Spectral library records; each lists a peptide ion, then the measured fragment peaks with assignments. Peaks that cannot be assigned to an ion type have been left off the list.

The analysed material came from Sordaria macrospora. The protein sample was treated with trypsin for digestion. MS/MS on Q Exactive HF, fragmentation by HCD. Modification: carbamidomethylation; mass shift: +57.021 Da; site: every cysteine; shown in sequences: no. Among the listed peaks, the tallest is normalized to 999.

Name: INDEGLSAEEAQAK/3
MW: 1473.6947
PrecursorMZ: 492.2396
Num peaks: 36
102.055 440 imm(E)
129.102 530 y1-18
130.087 527 y1-17
131.082 594 internal SA-28
147.113 373 y1
159.076 373 internal SA
173.092 486 internal AE-28
200.104 400 internal AQ
200.140 185 a2
201.088 349 internal AE
218.151 522 y2
228.135 136 b2
230.077 162 internal ND
241.081 122 internal EE-18
245.077 110 internal DE
259.092 120 internal EE
302.098 607 internal DEG
311.133 105 internal EAQ-18
328.199 166 y3-18
329.145 291 internal EAQ
329.183 486 y3-17
343.159 159 b3
346.210 310 y3
359.118 122 internal NDE
416.141 417 internal NDEG
417.249 717 y4
501.228 130 a5
511.215 102 b5-18
512.197 130 b5-17
528.273 165 y5-18
529.225 371 b5
546.293 999 y5
657.318 168 y6-18
675.332 867 y6
746.363 163 y7
833.396 373 y8
Confidence: near certain

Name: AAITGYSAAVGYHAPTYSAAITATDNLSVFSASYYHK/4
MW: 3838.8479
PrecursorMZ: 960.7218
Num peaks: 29
266.163 63 y2-18
268.166 79 internal AIT-18
284.173 229 y2
286.176 125 internal AIT
308.123 50 internal GYS
322.140 70 internal TGY
339.201 55 b4-18
357.214 330 b4
358.152 48 internal GYH
447.234 189 y3
610.301 125 y4
697.325 169 y5
757.366 55 b16-18^2
768.367 179 y6
855.404 363 y7
1002.473 686 y8
1101.537 398 y9
1170.547 47 y10-18
1188.568 999 y10
1301.640 211 y11
1415.703 242 y12
1530.734 258 y13
1614.743 67 y14-17
1631.766 395 y14
1702.806 261 y15
1781.836 77 b18
1786.832 66 y16-17
1803.876 336 y16
1916.908 58 y17
Confidence: near certain

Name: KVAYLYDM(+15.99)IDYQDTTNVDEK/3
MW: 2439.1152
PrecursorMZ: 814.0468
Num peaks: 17
258.145 655 y2-18
263.071 615 internal DM(+15.99)
276.157 296 y2
299.208 250 b3
348.190 201 internal AYL
391.183 817 y3
426.133 345 internal YDM(+15.99)
490.250 329 y4
575.355 731 b5
604.297 254 y5
705.338 419 y6
806.387 293 y7
853.445 255 b7
921.409 999 y8
1000.489 332 b8
1049.484 287 y9
1228.570 762 b10
Confidence: near certain

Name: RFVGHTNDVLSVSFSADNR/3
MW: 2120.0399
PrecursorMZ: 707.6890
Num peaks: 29
159.113 85 internal SV-28
175.120 163 y1
187.108 56 internal SV
230.078 64 internal ND
272.136 213 y2-17
289.163 965 y2
331.126 146 internal TND
403.246 55 b3
404.191 67 y3
455.215 72 b8-18^2
455.717 144 b8-17^2
460.267 261 b4
464.227 732 b8^2
475.227 51 y4
513.760 163 b9^2
562.258 306 y5
569.331 48 a5
597.334 331 b5
604.812 174 b11-18^2
698.372 58 b6
709.328 434 y6
796.361 999 y7
895.433 394 y8
910.420 48 b8-17
927.444 390 b8
982.458 979 y9
1095.546 619 y10
1139.592 54 b10
1194.615 66 y11
Confidence: near certain

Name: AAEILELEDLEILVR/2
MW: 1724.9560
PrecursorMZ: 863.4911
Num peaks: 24
143.082 522 b2
175.119 284 y1
201.087 78 internal AE
215.140 125 internal EI-28
243.134 308 internal EI
272.124 999 b3
274.189 70 y2
314.171 132 internal AEI
356.217 86 internal EIL
357.216 214 a4
385.208 454 b4
387.271 105 y3
498.294 82 b5
500.355 267 y4
627.342 123 b6
629.397 74 y5
742.480 344 y6
857.513 442 y7
986.559 739 y8
1099.640 730 y9
1210.666 106 y10-18
1228.677 915 y10
1341.766 900 y11
1454.840 96 y12
Confidence: near certain

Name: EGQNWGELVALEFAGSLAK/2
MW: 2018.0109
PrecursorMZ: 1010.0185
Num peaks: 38
147.113 67 y1
159.092 221 imm(W)
169.061 88 b2-18
186.088 166 internal GQ
218.151 171 y2
243.109 87 internal QN
273.134 98 internal NW-28
297.119 390 b3-18
301.130 90 internal NW
315.131 102 b3
331.231 62 y3
411.162 225 b4-18
412.153 199 b4-17
418.266 88 y4
429.171 100 b4
475.290 397 y5
487.196 66 internal NWGE
546.327 337 y6
587.262 73 a5
597.245 420 b5-18
598.231 273 b5-17
615.257 67 b5
654.260 64 b6-18
655.249 101 b6-17
693.396 435 y7
783.294 79 b7-18
822.440 384 y8
897.374 70 b8-17
914.390 59 b8
935.520 399 y9
988.561 47 y10-18
1006.558 999 y10
1105.621 689 y11
1218.713 462 y12
1347.738 197 y13
1404.778 849 y14
1590.840 212 y15
1704.869 56 y16
Confidence: near certain